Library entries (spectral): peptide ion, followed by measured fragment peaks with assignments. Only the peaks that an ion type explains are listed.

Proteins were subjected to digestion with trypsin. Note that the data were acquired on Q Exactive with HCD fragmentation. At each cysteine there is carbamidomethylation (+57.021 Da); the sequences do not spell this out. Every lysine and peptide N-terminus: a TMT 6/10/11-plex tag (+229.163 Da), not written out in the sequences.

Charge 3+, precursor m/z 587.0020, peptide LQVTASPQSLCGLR
101.07  10 [immonium Q],
133.04  8 [immonium C(cam)],
158.09  10 [y(1)-NH3],
175.12  26 [y(1)],
230.17  74 [tag ion],
295.14  9 [int(SPQ-H2O)],
313.15  9 [int(SPQ)],
315.26  14 [a(1)],
327.22  24 [y(3)-H2O],
343.26  39 [b(1)],
345.23  17 [y(3)],
443.32  8 [a(2)],
457.24  8 [y(8)-NH3++],
471.32  100 [b(2)],
488.23  10 [y(4)-NH3],
505.26  26 [y(4)],
542.39  16 [a(3)],
570.39  51 [b(3)],
618.34  14 [y(5)],
653.43  26 [b(4)-H2O],
671.44  46 [b(4)],
705.38  61 [y(6)],
742.47  28 [b(5)],
801.51  10 [a(6)],
811.49  8 [b(6)-H2O],
816.41  16 [y(7)-NH3],
829.51  21 [b(6)],
833.44  29 [y(7)],
930.49  45 [y(8)]
Certainty: confident

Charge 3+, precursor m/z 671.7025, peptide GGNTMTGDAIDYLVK
104.05  19 [immonium M],
136.08  55 [immonium Y],
159.08  9 [int(TG)],
229.12  5 [int(ID)],
230.17  37 [tag ion],
233.10  4 [int(TM)],
244.10  5 [int(GDA)],
249.16  6 [int(YL-CO)],
251.11  13 [int(DY-CO)],
274.11  26 [int(TGD)],
277.16  4 [int(YL)],
279.10  6 [int(DY)],
300.16  6 [int(DAI)],
344.22  3 [b(2)],
345.14  8 [int(TGDA)],
376.28  94 [y(1)],
392.19  4 [int(IDY)],
430.27  5 [a(3)],
458.26  20 [b(3)],
475.35  100 [y(2)],
531.31  11 [a(4)],
541.30  6 [b(4)-H2O],
559.31  57 [b(4)],
588.43  34 [y(3)],
662.35  12 [a(5)],
690.35  57 [b(5)],
751.50  19 [y(4)],
763.40  4 [a(6)],
791.40  14 [b(6)],
848.42  6 [b(7)],
866.53  22 [y(5)],
963.45  51 [b(8)],
1006.49  4 [a(9)],
1034.49  31 [b(9)],
1262.60  17 [b(11)]
Certainty: confident

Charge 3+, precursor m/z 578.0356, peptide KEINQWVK
101.07  6 [immonium Q],
159.09  15 [immonium W],
230.17  100 [tag ion],
294.22  6 [b(1)++],
358.74  60 [b(2)++],
376.28  70 [y(1)],
415.29  18 [b(3)++],
472.31  29 [b(4)++],
475.35  33 [y(2)],
536.34  36 [b(5)++],
572.36  14 [precursor-NH3+++],
572.69  18 [precursor-NH3+++ M+1],
587.43  7 [b(1)],
629.38  8 [b(6)++],
661.43  18 [y(3)],
716.47  4 [b(2)],
789.49  33 [y(4)],
903.53  5 [y(5)],
943.60  10 [b(4)],
1016.62  4 [y(6)],
1071.66  7 [b(5)]
Certainty: confident